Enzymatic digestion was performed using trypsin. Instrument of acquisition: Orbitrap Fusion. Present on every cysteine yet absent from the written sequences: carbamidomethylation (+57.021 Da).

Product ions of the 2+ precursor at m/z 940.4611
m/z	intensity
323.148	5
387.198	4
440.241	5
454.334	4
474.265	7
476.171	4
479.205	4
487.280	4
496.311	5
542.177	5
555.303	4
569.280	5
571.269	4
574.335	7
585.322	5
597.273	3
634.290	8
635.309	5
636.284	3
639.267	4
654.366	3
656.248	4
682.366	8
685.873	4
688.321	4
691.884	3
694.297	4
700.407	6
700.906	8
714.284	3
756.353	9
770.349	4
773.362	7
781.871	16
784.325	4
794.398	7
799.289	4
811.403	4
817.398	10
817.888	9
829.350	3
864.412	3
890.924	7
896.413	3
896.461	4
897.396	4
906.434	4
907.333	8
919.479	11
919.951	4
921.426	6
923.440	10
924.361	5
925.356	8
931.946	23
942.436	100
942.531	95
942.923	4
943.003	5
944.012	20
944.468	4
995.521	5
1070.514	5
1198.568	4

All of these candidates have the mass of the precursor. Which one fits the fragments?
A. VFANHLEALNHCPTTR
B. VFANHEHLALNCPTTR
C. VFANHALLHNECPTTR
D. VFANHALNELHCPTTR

It is A, VFANHLEALNHCPTTR. Ion types: b and y; matched: 10 for A, 6 for B, 6 for C and 6 for D.

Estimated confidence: 99%
Fragment assignments:
m/z 474.265: y4
m/z 634.290: y5
m/z 1198.568: y10
m/z 781.871: y13++
m/z 817.398: y14++
m/z 890.924: y15++
m/z 569.280: b5
m/z 682.366: b6
m/z 811.403: b7
m/z 995.521: b9
m/z 773.362: y13-NH3++
m/z 654.366: a6
m/z 931.946: parent-NH3++